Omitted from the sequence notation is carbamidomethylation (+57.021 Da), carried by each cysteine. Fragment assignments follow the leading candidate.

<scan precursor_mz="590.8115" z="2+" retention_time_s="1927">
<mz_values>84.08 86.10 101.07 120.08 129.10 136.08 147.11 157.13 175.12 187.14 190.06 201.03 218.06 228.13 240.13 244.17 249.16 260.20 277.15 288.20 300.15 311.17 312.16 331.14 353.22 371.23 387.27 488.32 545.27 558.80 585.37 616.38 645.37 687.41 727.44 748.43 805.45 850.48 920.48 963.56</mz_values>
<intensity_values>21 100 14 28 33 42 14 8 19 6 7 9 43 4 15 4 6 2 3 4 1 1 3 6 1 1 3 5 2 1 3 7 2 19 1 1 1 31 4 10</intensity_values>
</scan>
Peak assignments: [(86.10, "immonium L/I"), (101.07, "immonium Q"), (136.08, "immonium Y"), (175.12, "y1"), (190.06, "a2"), (218.06, "b2"), (249.16, "internal IY-CO"), (277.15, "internal IY"), (288.20, "y2"), (331.14, "b3"), (387.27, "y3"), (488.32, "y4"), (616.38, "y5"), (687.41, "y6"), (850.48, "y7"), (963.56, "y8")]
Likeliest peptide: GCIYAQTVLR
Match confidence: confident, 99%
Not ruled out: none
Molecular formula: C51H85N15O15S
Monoisotopic mass: 1179.6070 Da
Error: +1.2 ppm
Intensity explained: 65%
Backbone bonds with an ion: 8 of 9
Observed mass: 1179.608 Da

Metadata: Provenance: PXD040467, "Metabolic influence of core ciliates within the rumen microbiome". Sample species: Bos taurus. Recorded for this sample: material: rumen fluid; extract: SDS lysate, in-gel tryptic digest. Cleaved with trypsin. Mass spectrometer used: Q Exactive HF.